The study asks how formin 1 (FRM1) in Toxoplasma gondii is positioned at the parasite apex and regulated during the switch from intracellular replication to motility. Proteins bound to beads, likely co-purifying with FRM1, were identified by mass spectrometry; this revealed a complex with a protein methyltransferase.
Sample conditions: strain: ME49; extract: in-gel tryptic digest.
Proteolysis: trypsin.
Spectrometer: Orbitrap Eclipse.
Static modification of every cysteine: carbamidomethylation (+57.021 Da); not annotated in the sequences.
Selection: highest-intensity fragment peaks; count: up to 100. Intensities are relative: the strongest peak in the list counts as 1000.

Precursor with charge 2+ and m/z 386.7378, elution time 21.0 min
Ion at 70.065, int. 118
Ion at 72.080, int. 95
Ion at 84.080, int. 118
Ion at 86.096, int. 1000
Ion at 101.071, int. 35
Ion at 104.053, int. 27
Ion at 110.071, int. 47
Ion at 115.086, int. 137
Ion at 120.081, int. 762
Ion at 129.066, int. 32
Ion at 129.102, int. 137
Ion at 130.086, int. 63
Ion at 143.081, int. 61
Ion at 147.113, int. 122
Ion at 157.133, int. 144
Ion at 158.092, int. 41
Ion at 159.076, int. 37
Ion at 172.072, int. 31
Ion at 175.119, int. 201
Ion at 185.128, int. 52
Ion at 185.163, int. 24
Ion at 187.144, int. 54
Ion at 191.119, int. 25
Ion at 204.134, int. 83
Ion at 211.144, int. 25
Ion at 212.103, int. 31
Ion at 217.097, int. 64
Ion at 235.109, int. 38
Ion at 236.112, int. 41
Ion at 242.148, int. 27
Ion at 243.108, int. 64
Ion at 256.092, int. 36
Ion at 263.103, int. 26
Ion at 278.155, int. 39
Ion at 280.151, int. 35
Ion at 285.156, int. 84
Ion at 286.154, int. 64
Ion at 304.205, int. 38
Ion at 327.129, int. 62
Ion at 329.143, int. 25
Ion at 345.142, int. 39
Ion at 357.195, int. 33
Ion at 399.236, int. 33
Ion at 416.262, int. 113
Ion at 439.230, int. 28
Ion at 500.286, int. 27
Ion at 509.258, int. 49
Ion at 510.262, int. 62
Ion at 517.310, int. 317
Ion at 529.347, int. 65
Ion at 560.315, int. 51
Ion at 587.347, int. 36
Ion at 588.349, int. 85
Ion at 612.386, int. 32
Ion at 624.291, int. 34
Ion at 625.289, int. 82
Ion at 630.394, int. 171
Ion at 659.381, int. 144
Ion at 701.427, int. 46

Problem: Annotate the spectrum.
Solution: 175.119 (y1 +R) | 416.262 (y3 +IQ) | 517.310 (y4 +T) | 630.394 (y5 +L) | 701.427 (y6 +A) | 143.081 (b2 +AA) | 158.092 (y1-NH3) | 286.154 (y2-NH3) | 399.236 (y3-NH3) | 500.286 (y4-NH3) | 612.386 (y5-H2O) | 115.086 (a2) | 157.133 (int AL-CO) | 185.128 (int AL) | 242.148 (int IQ) | 86.096 (immonium L/I) | 101.071 (immonium Q)

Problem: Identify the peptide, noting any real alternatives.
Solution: AALTIQR, fairly confident

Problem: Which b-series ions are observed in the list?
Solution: b2.